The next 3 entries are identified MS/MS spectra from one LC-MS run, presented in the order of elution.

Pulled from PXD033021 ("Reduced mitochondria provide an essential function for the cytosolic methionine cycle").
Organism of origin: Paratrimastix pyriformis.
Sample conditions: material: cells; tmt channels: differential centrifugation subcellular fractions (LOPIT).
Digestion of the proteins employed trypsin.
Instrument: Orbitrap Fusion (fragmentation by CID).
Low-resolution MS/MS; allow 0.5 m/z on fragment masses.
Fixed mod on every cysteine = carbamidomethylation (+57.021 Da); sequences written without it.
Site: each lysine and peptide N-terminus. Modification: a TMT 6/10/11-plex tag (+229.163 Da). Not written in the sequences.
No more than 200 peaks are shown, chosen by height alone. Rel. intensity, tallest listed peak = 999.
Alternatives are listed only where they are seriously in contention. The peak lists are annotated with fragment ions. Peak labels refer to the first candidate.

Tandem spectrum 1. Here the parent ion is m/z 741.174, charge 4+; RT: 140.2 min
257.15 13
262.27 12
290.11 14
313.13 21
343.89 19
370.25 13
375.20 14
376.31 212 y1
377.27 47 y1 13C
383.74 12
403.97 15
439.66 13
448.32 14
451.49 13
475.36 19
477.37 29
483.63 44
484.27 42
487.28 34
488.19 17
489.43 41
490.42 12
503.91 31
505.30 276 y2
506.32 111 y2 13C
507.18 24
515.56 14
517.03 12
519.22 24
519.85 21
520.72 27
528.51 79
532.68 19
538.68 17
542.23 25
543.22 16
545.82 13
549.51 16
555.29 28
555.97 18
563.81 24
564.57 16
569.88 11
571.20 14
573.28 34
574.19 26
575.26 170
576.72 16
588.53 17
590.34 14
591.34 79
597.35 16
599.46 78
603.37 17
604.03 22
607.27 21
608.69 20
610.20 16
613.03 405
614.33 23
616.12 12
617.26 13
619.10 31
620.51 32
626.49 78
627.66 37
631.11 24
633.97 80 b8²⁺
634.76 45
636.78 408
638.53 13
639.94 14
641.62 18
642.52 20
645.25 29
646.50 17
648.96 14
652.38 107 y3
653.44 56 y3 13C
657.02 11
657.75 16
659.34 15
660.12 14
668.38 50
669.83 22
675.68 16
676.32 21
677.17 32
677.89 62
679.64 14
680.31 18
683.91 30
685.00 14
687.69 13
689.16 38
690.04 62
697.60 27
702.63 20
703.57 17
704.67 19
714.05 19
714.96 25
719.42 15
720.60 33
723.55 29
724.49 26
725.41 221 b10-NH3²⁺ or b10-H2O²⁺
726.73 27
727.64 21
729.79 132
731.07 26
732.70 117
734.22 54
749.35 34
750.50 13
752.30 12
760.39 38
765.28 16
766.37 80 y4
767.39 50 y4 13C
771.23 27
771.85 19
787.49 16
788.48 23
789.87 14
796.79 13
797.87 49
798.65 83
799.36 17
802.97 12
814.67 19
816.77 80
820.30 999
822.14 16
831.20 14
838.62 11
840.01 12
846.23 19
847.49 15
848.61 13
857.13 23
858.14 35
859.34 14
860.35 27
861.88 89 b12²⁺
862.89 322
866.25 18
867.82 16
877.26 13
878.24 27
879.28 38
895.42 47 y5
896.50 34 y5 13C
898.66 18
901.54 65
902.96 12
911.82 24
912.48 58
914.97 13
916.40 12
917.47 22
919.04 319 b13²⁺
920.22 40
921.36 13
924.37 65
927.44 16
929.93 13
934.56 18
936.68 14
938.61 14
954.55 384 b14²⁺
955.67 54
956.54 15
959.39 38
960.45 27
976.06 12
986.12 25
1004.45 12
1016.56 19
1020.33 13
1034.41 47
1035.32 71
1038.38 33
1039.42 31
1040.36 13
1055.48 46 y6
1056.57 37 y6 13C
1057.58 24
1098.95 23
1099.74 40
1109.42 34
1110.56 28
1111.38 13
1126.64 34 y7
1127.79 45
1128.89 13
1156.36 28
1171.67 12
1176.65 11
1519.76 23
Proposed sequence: LGKPIDIASIQQIACENFQ[Deamidated]K (confident, 98%)
Formula: C124[13C]12H224N29[15N]3O38S
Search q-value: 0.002
Taxon: Paratrimastix pyriformis
Precursor neutral mass: 2960.667 Da

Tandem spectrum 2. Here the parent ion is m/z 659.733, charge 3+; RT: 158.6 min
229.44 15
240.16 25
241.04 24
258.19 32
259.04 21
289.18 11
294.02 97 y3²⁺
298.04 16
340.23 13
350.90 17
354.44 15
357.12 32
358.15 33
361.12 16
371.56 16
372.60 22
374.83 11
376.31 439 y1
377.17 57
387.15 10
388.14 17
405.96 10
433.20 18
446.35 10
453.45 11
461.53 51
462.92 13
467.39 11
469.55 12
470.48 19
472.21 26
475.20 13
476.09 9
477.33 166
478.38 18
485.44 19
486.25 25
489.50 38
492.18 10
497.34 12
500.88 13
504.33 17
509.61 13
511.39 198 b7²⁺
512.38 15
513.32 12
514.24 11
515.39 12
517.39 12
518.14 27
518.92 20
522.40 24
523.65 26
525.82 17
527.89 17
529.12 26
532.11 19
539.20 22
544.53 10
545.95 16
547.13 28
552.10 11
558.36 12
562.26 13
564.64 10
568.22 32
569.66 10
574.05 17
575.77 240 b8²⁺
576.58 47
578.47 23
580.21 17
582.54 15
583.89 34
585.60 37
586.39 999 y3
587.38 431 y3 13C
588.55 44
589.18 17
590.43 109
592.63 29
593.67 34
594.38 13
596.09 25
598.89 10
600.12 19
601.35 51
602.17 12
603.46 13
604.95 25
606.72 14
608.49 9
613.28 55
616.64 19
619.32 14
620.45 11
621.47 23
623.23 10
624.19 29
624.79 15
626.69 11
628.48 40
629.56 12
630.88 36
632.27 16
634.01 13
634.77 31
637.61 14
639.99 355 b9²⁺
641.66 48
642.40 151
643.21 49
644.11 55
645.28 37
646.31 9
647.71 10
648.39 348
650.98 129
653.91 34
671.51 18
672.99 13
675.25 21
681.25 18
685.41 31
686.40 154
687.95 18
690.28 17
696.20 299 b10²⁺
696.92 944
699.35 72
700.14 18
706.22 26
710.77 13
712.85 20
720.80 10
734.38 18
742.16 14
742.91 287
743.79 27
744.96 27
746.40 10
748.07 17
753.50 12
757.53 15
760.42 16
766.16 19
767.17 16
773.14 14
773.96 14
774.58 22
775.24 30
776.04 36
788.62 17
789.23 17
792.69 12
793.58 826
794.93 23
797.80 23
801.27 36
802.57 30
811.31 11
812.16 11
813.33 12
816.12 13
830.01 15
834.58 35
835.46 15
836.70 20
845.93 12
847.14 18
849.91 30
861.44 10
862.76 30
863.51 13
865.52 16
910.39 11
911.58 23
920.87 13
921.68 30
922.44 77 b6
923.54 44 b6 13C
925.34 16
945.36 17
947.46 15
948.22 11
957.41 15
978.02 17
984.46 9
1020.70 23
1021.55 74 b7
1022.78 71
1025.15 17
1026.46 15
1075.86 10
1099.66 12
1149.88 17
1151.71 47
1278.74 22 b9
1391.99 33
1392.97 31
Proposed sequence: FQ[Deamidated]GVLFVEQLPLK (fairly confident, 90%)
Formula: C90[13C]8H155N17[15N]2O23
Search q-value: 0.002
Taxon: Paratrimastix pyriformis
Precursor neutral mass: 1976.177 Da

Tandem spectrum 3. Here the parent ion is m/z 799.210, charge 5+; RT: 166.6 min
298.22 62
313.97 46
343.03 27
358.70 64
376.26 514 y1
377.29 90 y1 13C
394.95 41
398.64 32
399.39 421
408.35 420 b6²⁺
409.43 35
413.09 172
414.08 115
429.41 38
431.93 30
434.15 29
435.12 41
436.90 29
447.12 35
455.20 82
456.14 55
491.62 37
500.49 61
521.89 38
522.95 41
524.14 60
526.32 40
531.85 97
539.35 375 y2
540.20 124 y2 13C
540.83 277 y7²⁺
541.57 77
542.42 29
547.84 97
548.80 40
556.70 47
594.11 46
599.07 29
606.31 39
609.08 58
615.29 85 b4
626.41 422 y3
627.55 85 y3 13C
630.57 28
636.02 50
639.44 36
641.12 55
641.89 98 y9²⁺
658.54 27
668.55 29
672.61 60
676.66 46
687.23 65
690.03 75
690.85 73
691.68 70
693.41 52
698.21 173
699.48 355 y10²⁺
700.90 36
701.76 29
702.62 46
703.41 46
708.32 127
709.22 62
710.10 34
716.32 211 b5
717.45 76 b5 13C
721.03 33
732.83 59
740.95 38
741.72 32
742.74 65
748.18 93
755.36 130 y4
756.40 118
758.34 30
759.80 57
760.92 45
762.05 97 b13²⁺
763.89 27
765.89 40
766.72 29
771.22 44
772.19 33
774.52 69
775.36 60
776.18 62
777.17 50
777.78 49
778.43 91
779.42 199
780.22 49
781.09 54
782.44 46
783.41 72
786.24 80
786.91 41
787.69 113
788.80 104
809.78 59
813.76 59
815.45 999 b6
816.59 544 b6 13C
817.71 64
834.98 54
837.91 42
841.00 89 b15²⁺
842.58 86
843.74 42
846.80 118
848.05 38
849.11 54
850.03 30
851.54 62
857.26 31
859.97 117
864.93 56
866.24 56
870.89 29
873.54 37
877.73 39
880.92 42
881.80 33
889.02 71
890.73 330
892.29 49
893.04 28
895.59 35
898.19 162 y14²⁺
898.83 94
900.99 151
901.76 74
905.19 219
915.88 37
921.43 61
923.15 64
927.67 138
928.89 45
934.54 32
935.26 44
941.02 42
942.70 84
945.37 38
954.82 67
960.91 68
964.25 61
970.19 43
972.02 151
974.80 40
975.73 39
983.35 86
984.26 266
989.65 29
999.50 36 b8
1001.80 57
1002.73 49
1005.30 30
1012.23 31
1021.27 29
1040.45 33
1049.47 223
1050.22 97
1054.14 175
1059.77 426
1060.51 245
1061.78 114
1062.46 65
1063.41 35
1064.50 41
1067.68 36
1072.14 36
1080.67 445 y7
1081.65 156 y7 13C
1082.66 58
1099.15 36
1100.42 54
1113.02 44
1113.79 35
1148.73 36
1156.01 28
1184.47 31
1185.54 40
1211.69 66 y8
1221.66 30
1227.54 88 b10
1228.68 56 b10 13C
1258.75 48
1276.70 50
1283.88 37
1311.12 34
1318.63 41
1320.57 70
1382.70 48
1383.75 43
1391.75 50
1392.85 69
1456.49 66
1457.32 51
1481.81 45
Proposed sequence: AQADTVPSLDPVVASCDQLVANIDAMPDLESYK via the M+1 peak (confident, 98%)
Formula: C167[13C]8H282N40[15N]2O59S2
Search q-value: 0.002
Taxon: Paratrimastix pyriformis
Precursor neutral mass: 3991.014 Da (M+1 peak)